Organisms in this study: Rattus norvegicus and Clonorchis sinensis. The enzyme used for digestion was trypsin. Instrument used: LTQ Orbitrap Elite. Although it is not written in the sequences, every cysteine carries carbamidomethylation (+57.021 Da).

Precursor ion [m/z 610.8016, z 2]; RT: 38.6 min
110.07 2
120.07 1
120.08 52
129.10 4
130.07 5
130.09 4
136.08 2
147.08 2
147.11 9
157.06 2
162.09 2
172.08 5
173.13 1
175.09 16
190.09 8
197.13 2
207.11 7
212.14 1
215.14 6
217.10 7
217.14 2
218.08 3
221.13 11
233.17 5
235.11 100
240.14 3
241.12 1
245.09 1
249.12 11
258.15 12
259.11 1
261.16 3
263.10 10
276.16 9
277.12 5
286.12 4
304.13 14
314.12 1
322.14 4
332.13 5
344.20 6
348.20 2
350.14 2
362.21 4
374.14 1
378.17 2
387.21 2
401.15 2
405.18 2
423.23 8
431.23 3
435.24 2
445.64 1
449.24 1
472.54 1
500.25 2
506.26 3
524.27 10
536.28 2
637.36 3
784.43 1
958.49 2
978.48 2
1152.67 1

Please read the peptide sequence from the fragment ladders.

The 2+ precursor ion, m/z 610.8016, has neutral mass 1219.589 Da.

The y series is read from the C-terminus and starts from water plus a proton (19.018):
y1 147.11: +128.09 = K
y2 276.16: +129.05 = E
y3 423.23: +147.07 = F
y4 524.27: +101.04 = T
y5 637.36: +113.09 = L/I
y6 784.43: +147.07 = F
y8 958.49: +174.06 = perhaps S + S
Last y ion to whole peptide (MH+): 262.11 = a gap, perhaps D + F

b series, N-terminal end first, starting from the mass of a proton (1.007):
b2 263.10: +262.09 = a gap, perhaps D + F, or M + M
b3 350.14: +87.04 = S

Between the cleavages of b 350.14 and y 784.43, by the precursor mass: 87.03 = S

What the steps support is <gap 262.09>SSFLTFEK; they leave the rest open. Read L as L or I.

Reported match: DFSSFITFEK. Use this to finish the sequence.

Gap 262.09 -> DF (262.095)
Calculated mass 1219.576 Da; observed 1219.589 Da.

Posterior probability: 99%
Peak annotations:
147.11,y1
276.16,y2
423.23,y3
524.27,y4
637.36,y5
784.43,y6
958.49,y8
263.10,b2
350.14,b3
129.10,y1-H2O
130.09,y1-NH3
258.15,y2-H2O
506.26,y4-H2O
245.09,b2-H2O
332.13,b3-H2O
235.11,a2
322.14,a3
197.13,int IT-H2O
215.14,int IT
221.13,int TF-CO
233.17,int FI-CO
249.12,int TF
259.11,int FE-H2O
261.16,int FI
277.12,int FE
344.20,int FIT-H2O
348.20,int SFI
362.21,int FIT
378.17,int TFE
449.24,int SFIT
120.08,F immonium